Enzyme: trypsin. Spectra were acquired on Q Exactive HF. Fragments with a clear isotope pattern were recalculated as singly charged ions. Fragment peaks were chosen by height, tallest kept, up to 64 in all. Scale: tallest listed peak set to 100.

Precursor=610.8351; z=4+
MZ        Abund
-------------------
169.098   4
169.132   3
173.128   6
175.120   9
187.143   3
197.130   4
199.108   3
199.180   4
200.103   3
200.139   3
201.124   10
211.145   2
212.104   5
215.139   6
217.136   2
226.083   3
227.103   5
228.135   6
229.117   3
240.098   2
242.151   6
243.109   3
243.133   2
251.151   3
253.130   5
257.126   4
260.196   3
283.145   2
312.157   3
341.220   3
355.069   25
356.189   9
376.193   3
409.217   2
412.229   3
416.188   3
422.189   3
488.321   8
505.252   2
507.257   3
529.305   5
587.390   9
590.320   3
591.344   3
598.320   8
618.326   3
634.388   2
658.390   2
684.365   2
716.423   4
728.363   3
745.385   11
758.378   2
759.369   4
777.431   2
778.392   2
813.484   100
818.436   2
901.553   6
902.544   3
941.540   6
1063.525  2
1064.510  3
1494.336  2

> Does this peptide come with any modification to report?
Modifications to report: none.

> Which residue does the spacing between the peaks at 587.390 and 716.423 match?
Gap 129.033: glutamate (E), residue mass 129.043.

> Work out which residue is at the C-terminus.
Arginine, written R.

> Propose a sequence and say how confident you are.
LQNLEFAQSLLNQQPEVTIVR, 99%

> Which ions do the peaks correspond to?
y7 813.484 | b6 745.385 | internal SL 201.124 | y5 587.390 | y1 175.120 | b3 356.189 | b5 598.320 | y4 488.321 | internal NL 228.135 | internal SL-CO 173.128 | internal TI 215.139 | b2 242.151 | y8 941.540 | internal PE 227.103 | internal TI-H2O 197.130 | y6 716.423 | internal QQ 257.126 | internal AQ 200.103 | b6-NH3 728.363 | internal LLN 341.220 | internal QN 243.109 | internal EV 229.117 | internal NL-CO 200.139 | internal PE-CO 199.108 | internal TI-CO 187.143 | internal LE 243.133

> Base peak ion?
Ion: y7. m/z: 813.484. Corresponds to the last 7 residues (PEVTIVR), charge 1+.

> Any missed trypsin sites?
Missed cleavages: none.

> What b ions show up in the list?
b2, b3, b5 and b6.

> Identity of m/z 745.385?
The annotation at m/z 745.385 is b6, which stands for the first 6 residues (LQNLEF), charge 1+.